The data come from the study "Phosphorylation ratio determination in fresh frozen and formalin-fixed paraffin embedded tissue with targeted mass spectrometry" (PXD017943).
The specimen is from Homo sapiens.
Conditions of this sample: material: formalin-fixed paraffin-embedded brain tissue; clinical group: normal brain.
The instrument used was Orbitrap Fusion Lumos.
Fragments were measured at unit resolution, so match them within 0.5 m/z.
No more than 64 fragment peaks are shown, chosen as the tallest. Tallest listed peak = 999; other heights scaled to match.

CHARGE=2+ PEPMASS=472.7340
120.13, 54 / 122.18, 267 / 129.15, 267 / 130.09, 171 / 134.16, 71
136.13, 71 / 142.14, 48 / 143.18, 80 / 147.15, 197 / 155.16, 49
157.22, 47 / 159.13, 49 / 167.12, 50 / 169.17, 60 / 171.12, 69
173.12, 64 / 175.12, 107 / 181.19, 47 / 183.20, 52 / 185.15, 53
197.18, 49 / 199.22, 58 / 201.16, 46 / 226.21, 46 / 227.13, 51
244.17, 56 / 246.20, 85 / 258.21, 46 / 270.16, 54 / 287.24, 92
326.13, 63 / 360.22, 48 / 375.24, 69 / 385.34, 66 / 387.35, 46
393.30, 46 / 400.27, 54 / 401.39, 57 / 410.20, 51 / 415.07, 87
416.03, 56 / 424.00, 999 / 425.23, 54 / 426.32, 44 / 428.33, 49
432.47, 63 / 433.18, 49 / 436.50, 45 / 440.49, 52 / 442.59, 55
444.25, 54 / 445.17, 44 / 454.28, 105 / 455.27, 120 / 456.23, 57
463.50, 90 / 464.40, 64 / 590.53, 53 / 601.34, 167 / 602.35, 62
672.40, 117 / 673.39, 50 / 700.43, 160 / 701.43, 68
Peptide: RIDS[Phospho]FVK
How sure: 80%
Precursor neutral mass: 943.453 Da
Annotation: imm(F) (120.13), a1 or y1-H2O (129.15), y1 (147.15), y2 (246.20), b2 (270.16), y3-H2O (375.24), b3 (385.34), y3 (393.30), p-H3PO4++ (424.00), b4-H3PO4 (454.28), b5-H3PO4 (601.34), b5-H3PO4 iso1 (602.35), b6-H3PO4 (700.43), b6-H3PO4 iso1 (701.43)